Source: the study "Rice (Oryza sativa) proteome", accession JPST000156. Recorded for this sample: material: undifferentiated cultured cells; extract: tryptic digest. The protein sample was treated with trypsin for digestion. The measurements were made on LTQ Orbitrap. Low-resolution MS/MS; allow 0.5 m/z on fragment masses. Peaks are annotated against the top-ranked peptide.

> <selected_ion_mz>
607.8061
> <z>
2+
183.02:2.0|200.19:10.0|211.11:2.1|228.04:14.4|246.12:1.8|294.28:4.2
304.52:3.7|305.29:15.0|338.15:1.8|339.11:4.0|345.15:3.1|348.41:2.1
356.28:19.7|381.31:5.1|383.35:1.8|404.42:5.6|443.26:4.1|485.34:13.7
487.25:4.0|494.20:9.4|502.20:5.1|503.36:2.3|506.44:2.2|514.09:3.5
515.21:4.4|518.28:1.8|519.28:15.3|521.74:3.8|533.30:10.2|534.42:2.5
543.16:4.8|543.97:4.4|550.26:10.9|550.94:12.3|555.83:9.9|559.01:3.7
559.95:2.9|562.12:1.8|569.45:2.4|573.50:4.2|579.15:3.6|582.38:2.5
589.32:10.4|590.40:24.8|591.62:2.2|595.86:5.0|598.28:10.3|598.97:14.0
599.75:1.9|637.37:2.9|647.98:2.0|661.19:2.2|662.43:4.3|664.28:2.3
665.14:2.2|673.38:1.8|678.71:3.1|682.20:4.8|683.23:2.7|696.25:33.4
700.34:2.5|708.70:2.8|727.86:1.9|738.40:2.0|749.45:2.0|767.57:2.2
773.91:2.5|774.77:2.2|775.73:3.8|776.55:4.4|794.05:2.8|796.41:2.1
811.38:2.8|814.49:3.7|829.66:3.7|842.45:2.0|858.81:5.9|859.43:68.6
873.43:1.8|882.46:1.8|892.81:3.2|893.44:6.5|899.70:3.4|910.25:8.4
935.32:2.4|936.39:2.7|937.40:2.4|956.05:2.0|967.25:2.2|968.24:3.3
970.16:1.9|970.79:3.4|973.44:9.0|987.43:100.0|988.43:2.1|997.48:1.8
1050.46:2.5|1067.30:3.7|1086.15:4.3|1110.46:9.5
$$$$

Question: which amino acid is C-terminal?
K = lysine.

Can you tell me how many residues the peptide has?
The peptide is 10 residues long.

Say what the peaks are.
305.29 y3 +SAK, 404.42 y4 +V, 533.30 y5 +E, 696.25 y6 +Y, 859.43 y7 +Y, 987.43 y8 +Q, 494.20 y8^2+, 550.94 y9^2+ +L, 228.04 b2 +NL, 356.28 b3 +Q, 519.28 b4 +Y, 682.20 b5 +Y, 811.38 b6 +E, 910.25 b7 +V, 997.48 b8 +S, 515.21 y5-H2O, 842.45 y7-NH3, 485.34 y8-H2O^2+, 211.11 b2-NH3, 339.11 b3-NH3, 502.20 b4-NH3, 664.28 b5-H2O, 893.44 b7-NH3, 1050.46 b9-H2O, 200.19 a2 or y2-H2O, 598.97 parent-H2O^2+, 534.42 y5 isotope, 683.23 b5 isotope, 988.43 y8 isotope

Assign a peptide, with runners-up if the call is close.
- NLQYYEVSAK, probability 99%

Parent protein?
GTP-binding nuclear protein Ran-1 (RAN1, Q7F7I7), residues 146 to 155.